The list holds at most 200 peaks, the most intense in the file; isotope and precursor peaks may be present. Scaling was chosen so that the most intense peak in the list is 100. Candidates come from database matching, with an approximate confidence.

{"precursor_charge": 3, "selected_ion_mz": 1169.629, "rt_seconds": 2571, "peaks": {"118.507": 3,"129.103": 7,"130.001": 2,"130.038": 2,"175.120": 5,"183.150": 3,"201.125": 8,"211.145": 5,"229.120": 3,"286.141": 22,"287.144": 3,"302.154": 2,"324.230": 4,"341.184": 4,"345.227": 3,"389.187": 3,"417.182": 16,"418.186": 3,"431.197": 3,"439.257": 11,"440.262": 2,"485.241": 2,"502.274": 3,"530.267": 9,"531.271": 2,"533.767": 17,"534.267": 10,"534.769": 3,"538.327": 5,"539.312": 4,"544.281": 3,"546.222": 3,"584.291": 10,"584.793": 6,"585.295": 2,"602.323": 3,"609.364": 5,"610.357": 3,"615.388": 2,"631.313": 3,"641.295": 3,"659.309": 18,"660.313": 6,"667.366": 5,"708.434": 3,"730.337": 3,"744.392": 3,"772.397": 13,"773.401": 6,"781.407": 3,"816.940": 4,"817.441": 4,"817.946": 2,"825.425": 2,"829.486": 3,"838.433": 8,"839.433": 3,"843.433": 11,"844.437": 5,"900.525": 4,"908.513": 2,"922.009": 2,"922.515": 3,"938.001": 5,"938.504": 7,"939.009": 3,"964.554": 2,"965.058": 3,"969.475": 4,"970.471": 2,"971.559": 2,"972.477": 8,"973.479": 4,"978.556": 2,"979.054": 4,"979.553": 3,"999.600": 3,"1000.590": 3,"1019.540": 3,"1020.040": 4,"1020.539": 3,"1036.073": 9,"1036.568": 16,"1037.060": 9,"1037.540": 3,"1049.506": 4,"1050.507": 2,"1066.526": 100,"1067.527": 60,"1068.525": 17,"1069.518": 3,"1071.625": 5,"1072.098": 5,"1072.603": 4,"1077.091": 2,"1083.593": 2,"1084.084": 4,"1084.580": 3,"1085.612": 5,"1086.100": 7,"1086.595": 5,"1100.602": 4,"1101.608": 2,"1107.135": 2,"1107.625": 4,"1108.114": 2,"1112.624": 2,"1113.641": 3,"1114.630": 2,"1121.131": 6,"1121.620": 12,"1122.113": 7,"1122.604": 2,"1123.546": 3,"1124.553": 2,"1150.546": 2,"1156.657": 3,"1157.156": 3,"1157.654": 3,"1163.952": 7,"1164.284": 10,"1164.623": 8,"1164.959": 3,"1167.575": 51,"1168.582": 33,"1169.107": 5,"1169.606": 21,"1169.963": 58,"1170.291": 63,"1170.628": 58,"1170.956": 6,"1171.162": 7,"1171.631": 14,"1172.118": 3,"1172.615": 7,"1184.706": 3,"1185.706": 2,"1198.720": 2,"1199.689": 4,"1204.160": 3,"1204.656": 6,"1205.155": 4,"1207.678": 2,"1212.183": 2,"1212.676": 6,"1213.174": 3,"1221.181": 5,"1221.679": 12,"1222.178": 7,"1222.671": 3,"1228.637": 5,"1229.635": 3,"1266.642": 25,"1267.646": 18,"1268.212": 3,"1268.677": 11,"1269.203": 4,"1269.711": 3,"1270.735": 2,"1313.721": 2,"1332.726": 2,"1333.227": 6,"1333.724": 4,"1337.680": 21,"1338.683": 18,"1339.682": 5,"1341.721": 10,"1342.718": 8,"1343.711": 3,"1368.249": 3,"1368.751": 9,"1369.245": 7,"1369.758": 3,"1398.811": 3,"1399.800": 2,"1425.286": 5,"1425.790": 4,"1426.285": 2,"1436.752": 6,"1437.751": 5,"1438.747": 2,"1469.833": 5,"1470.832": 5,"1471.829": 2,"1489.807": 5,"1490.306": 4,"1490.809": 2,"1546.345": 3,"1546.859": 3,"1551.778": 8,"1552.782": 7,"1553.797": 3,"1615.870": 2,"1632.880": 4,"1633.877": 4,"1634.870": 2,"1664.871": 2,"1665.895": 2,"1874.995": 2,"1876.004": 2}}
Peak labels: [(1066.526, "y11"), (1067.527, "y11 M+1"), (1167.575, "y12"), (1168.582, "y12 M+1"), (1266.642, "y13"), (286.141, "b3"), (1337.680, "y14"), (1267.646, "y13 M+1"), (659.309, "b6"), (1338.683, "y14 M+1"), (1068.525, "y11 M+2"), (533.767, "y11^2+"), (1036.568, "b19^2+ M+1"), (417.182, "b4"), (772.397, "b7"), (1221.679, "b23^2+ M+1"), (439.257, "PLID internal"), (843.433, "b8"), (534.267, "y11^2+ M+1"), (1341.721, "b13"), (584.291, "y12^2+"), (1164.284, "precursor-17^3+ M+1"), (530.267, "b5"), (1037.060, "b19^2+ M+2"), (1036.073, "b19^2+"), (1368.751, "y27^2+ M+1"), (838.433, "y9"), (201.125, "a2"), (1342.718, "b13 M+1"), (972.477, "b9"), (1164.623, "precursor-17^3+ M+2"), (1551.778, "y16"), (1222.178, "b23^2+ M+2"), (1552.782, "y16 M+1"), (1163.952, "precursor-17^3+"), (938.504, "y19^2+ M+1"), (1369.245, "y27^2+ M+2"), (584.793, "y12^2+ M+1"), (1436.752, "y15"), (1204.656, "y24^2+ M+1"), (1212.676, "b23-17^2+"), (660.313, "b6 M+1"), (773.401, "b7 M+1"), (1121.131, "b21^2+"), (1333.227, "y26^2+ M+1"), (1339.682, "y14 M+2"), (844.437, "b8 M+1"), (211.145, "PL internal"), (175.120, "y1"), (938.001, "y19^2+"), (538.327, "PLIDV internal"), (1437.751, "y15 M+1"), (609.364, "PLIDVA internal"), (1221.181, "b23^2+"), (667.366, "y7"), (1085.612, "b20^2+"), (1228.637, "b12"), (1333.724, "y26^2+ M+2"), (817.441, "b15^2+ M+1"), (969.475, "y10"), (539.312, "y5"), (1633.877, "b15 M+1"), (816.940, "b15^2+"), (1205.155, "y24^2+ M+2"), (1049.506, "y11-17"), (973.479, "b9 M+1"), (1020.040, "y20^2+ M+1"), (324.230, "PLI internal"), (1632.880, "b15"), (979.054, "b18^2+ M+1"), (939.009, "y19^2+ M+2"), (1368.249, "y27^2+"), (229.120, "b2"), (839.433, "y9 M+1"), (431.197, "GMLE internal"), (1553.797, "y16 M+2"), (1020.539, "y20^2+ M+2"), (1229.635, "b12 M+1"), (1213.174, "b23-17^2+ M+1"), (1369.758, "y27^2+ M+3"), (1164.959, "precursor-17^3+ M+3"), (1343.711, "b13 M+2"), (345.227, "y3"), (183.150, "PL-28 internal"), (502.274, "a5"), (287.144, "b3 M+1"), (781.407, "y8"), (922.515, "b17^2+ M+1"), (1268.212, "y25^2+"), (418.186, "b4 M+1"), (389.187, "a4"), (1222.671, "b23^2+ M+3"), (1019.540, "y20^2+"), (631.313, "a6"), (534.769, "y11^2+ M+2"), (641.295, "b6-18"), (979.553, "b18^2+ M+2"), (1204.160, "y24^2+"), (531.271, "b5 M+1"), (1332.726, "y26^2+"), (978.556, "b18^2+"), (1212.183, "b23-18^2+"), (970.471, "y10 M+1"), (1083.593, "y21^2+"), (1876.004, "y19 M+1"), (817.946, "b15^2+ M+2"), (1313.721, "a13"), (485.241, "y10^2+"), (302.154, "IGM internal"), (1150.546, "y12-17"), (585.295, "y12^2+ M+2"), (922.009, "b17^2+"), (440.262, "PLID internal M+1"), (1050.507, "y11-17 M+1"), (1664.871, "y17"), (1077.091, "b20-17^2+"), (1634.870, "b15 M+2"), (1438.747, "y15 M+2"), (1615.870, "b15-17"), (1874.995, "y19"), (825.425, "b8-18")]
Matches:
1. DIGMLELAEKAGIKYPLIDVAVTPMGNGAGHAVR [0.99]
Modifications: none
Molecular formula: C155H256N42O46S2
Intensity explained: 66%
Cleavages seen: 27 of 33
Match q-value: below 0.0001
Protein match: Tetrahydromethanopterin S-methyltransferase subunit H (mtrH, Q6LWY7)
Position in protein: 177-210
Order taken from the database: D1-I2, A11-G12, P16-L17, G28-A29, G30-H31, A32-V33

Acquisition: Species listed for the study: Nitratidesulfovibrio vulgaris str. Hildenborough and Methanococcus maripaludis S2. Recorded for this sample: material: whole cells; medium: CCMA medium, anaerobic, 37 °C; time: stationary phase. Protein cleavage by trypsin. Fragmentation: HCD; instrument: Orbitrap Exploris 480.